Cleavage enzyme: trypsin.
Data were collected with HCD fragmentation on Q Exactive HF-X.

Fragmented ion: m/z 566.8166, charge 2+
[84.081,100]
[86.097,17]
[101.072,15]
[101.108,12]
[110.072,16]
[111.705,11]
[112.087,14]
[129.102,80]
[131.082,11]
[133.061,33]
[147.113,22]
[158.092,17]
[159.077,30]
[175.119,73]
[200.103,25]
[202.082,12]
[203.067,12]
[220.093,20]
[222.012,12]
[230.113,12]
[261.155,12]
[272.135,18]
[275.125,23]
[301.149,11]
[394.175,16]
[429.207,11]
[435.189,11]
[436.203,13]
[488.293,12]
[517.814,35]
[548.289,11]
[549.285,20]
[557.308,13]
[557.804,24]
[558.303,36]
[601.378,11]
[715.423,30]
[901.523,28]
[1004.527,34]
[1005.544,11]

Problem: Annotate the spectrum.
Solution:
* 84.081 = K-NH3 immonium
* 175.119 = y1
* 558.303 = prec-NH3^2+
* 1004.527 = y9
* 715.423 = y6
* 901.523 = y8
* 86.097 = L/I immonium
* 158.092 = y1-NH3
* 112.087 = R-NH3 immonium
* 488.293 = y4
* 101.108 = a1
* 301.149 = internal SVN
* 601.378 = y5

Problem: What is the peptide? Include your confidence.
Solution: KCSVNLANKR
Chance of being right: 99%

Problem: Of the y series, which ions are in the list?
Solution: y1, y4, y5, y6, y8 and y9.

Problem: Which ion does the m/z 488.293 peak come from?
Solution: m/z 488.293 is y4: the last 4 residues (ANKR), charge 1+.

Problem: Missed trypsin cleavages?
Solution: Yes: after K1 and K9 (2 in all).

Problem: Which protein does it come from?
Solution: Isoform 1 of Four and a half LIM domains protein 1 (FHL1, Q13642-1), residues 254 to 263; number of other genes with the same peptide: 2.